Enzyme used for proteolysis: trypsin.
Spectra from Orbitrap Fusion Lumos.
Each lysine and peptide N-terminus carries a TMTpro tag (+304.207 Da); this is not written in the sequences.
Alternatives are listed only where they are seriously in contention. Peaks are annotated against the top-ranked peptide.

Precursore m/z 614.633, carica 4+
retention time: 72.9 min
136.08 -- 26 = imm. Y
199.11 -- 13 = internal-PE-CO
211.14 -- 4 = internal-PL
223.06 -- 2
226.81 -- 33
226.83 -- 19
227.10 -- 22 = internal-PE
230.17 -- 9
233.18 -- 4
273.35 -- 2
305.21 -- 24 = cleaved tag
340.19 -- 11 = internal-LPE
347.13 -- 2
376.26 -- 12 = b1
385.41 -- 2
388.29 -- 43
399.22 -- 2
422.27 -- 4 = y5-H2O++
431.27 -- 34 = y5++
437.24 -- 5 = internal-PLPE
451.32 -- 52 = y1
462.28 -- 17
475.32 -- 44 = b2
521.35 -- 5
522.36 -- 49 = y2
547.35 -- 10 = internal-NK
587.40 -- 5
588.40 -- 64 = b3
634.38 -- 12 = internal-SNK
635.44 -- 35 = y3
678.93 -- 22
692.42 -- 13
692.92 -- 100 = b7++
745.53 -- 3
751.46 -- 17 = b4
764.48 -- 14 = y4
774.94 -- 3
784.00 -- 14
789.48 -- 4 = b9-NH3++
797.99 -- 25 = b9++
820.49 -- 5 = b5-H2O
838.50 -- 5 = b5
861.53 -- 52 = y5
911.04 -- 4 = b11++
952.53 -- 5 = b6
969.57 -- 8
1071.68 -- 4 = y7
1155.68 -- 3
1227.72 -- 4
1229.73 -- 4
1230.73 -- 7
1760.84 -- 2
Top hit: AVIYSNKPLPELAK
Estimated probability: 0.99
Share of listed intensity explained: 74%
Cleavages seen: 12 of 13
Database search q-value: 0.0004
Neutral mass: 2454.503 Da